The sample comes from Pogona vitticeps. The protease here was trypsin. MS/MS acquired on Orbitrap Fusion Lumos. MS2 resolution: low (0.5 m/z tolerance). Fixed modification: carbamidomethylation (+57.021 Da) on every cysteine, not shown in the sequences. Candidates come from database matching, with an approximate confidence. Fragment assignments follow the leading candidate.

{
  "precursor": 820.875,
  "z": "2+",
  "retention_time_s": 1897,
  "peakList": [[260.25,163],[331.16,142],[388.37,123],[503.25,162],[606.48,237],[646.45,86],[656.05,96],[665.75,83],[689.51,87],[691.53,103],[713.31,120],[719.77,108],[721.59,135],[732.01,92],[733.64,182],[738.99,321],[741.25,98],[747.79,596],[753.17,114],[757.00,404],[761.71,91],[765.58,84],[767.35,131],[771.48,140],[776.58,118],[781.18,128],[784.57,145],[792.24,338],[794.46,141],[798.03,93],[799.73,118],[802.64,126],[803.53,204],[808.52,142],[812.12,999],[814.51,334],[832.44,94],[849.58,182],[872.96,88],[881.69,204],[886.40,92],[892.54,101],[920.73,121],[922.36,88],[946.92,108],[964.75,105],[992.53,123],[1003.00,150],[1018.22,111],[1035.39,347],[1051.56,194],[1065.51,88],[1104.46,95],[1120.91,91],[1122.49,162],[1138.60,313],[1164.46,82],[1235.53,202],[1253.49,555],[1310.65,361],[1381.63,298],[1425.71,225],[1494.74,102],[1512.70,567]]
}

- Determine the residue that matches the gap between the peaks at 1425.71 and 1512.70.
  Subtraction gives 86.99, which matches the residue mass of serine (S) (87.03).

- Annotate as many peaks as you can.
  260.25 = y2 +LK, 388.37 = y3 +K, 606.48 = y5 +SM, 849.58 = y7 +QD, 1051.56 = y9 +SD, 1138.60 = y10 +S, 1310.65 = y12 +GD, 656.05 = y12^2+, 1425.71 = y13 +D, 713.31 = y13^2+, 1512.70 = y14 +S, 757.00 = y14^2+, 331.16 = b3 +KSD, 503.25 = b5 +GD, 792.24 = b8 +SSD, 1035.39 = b10 +QD, 1122.49 = b11 +S, 1381.63 = b13 +MK, 691.53 = b13^2+, 1494.74 = b14 +L, 832.44 = y7-17, 1104.46 = b11-18, 1235.53 = b12-18, 747.79 = b14^2+ or y14-18^2+, 1253.49 = b12 or y11, 812.12 = p-18^2+

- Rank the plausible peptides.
  KSDGDSSDQDSMKLK (prob. 99%)

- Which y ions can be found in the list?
  y2, y3, y5, y7, y9, y10, y12, y13 and y14.